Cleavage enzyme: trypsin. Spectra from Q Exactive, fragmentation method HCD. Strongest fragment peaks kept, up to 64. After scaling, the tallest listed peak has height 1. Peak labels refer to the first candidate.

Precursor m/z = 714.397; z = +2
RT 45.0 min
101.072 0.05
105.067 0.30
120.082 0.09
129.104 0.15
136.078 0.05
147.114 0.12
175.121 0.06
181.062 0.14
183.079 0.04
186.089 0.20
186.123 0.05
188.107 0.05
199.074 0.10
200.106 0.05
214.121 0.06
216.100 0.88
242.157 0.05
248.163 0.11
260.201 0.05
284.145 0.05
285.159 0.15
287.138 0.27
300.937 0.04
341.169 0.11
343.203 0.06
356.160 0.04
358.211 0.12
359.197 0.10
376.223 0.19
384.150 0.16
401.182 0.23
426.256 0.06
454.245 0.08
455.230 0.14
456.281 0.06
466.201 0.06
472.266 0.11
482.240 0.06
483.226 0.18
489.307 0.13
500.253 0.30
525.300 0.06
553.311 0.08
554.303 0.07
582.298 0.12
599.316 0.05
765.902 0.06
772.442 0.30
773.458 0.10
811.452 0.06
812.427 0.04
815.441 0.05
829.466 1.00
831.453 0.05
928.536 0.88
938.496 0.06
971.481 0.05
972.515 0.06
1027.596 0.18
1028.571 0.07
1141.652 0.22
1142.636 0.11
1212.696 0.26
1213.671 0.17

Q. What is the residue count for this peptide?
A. Length: 13 residues.

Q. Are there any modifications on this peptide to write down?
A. The answer is no.

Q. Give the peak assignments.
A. 147.114 is y1+ +K; 248.163 is y2+ +T; 376.223 is y3+ +Q; 489.307 is y4+ +I; 772.442 is y6+ +PW; 829.466 is y7+ +G; 928.536 is y8+ +V; 1027.596 is y9+ +V; 1141.652 is y10+ +N; 1212.696 is y11+ +A; 216.100 is b2+ +SQ; 287.138 is b3+ +A; 401.182 is b4+ +N; 500.253 is b5+ +V; 599.316 is b6+ +V; 129.104 is y1-H2O+; 358.211 is y3-H2O+; 359.197 is y3-NH3+; 811.452 is y7-H2O+; 812.427 is y7-NH3+; 199.074 is b2-NH3+; 384.150 is b4-NH3+; 482.240 is b5-H2O+; 483.226 is b5-NH3+; 582.298 is b6-NH3+; 188.107 is a2+; 186.089 is int(AN); 200.106 is int(QA); 214.121 is int(NV); 285.159 is int(ANV); 343.203 is int(IQT); 101.072 is imm(Q)

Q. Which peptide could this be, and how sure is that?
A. SQANVVGPWIQTK (prob. 99%)

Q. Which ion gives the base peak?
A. That peak, m/z 829.466, is y7+: the last 7 residues (GPWIQTK), charge 1+.

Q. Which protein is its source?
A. Alpha-actinin-4 (ACTN4, O43707), residues 656 to 668.

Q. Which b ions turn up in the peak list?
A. b2, b3, b4, b5 and b6.

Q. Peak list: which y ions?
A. y1, y2, y3, y4, y6, y7, y8, y9, y10 and y11.